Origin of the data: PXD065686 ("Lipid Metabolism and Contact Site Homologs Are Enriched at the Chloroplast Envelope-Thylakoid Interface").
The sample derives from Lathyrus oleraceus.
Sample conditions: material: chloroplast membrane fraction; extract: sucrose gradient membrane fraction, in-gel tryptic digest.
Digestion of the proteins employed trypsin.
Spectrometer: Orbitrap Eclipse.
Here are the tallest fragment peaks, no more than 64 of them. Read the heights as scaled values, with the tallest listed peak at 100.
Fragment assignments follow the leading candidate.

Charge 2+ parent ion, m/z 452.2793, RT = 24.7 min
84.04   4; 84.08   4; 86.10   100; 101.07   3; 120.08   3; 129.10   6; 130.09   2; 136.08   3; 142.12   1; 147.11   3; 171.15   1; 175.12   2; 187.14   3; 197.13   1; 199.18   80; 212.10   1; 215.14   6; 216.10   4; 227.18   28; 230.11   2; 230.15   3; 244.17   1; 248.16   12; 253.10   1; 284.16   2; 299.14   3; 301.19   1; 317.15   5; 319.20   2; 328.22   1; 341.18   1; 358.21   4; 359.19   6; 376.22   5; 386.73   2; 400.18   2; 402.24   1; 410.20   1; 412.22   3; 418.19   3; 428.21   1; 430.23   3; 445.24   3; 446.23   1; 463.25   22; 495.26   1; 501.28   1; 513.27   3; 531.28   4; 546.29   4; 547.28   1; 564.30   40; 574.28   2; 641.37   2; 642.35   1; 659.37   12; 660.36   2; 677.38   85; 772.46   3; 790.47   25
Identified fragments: [(147.11, "y1 +K"), (248.16, "y2 +T"), (376.22, "y3 +Q"), (463.25, "y4 +S"), (564.30, "y5 +T"), (677.38, "y6 +L"), (790.47, "y7 +L"), (227.18, "b2 +IL"), (129.10, "y1-18"), (130.09, "y1-17"), (230.15, "y2-18"), (358.21, "y3-18"), (359.19, "y3-17"), (445.24, "y4-18"), (446.23, "y4-17"), (546.29, "y5-18"), (659.37, "y6-18"), (660.36, "y6-17"), (772.46, "y7-18"), (386.73, "y7-18^2"), (199.18, "a2"), (187.14, "internal-LT-28"), (197.13, "internal-LT-18"), (212.10, "internal-QT-18"), (215.14, "internal-LT"), (216.10, "internal-SQ"), (230.11, "internal-QT"), (299.14, "internal-TSQ-18"), (317.15, "internal-TSQ"), (328.22, "internal-LLT"), (418.19, "internal-TSQT"), (430.23, "internal-LTSQ"), (84.04, "immonium Q-17"), (84.08, "immonium K-17"), (86.10, "immonium L/I"), (101.07, "immonium Q")]
Match: ILLTSQTK (0.99)
Modified residues: none
Precursor error: +0.4 ppm
Neutral mass: 902.544 Da
Order not shown by the fragments: none